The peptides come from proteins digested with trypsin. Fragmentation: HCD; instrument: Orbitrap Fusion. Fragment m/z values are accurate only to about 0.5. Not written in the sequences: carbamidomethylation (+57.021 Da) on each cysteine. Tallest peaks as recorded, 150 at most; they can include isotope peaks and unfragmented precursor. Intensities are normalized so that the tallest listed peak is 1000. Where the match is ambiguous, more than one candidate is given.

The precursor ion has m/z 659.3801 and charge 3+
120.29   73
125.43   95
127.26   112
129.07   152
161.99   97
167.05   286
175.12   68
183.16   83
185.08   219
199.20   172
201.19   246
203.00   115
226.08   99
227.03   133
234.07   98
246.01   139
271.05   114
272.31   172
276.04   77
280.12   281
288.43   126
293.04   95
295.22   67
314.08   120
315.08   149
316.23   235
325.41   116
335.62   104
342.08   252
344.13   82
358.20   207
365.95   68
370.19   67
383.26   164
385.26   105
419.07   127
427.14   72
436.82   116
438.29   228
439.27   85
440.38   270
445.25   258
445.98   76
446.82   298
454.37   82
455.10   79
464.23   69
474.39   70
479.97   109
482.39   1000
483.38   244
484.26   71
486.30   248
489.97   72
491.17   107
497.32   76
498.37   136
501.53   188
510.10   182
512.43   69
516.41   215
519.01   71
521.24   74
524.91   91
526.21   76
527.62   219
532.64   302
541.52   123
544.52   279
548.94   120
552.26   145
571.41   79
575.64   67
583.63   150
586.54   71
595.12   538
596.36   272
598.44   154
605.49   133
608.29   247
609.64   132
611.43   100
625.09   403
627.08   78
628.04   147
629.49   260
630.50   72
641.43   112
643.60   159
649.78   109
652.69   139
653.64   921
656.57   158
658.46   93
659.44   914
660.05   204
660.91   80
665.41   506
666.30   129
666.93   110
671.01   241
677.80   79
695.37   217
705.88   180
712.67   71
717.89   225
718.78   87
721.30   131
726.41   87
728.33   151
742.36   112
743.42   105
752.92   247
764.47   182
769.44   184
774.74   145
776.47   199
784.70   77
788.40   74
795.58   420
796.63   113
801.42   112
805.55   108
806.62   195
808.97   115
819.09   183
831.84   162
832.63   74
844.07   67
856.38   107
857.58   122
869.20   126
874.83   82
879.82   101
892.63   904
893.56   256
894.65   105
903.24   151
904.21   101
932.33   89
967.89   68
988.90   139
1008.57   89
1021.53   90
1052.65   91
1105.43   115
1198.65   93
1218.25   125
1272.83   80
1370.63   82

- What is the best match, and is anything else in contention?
  AMLAELGTPSIPSLLPIPR
P(correct): 0.98

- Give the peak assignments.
    272.31 y(2)
  316.23 b(3)
  385.26 y(3)
  482.39 y(4)
  483.38 y(4) isotope
  486.30 b(10)++
  586.54 y(11)-H2O++
  595.12 y(11)++
  611.43 b(6)-H2O
  653.64 prec-H2O+++
  769.44 b(8)-H2O
  795.58 y(7)
  844.07 b(17)-H2O++
  892.63 y(8)
  893.56 y(8) isotope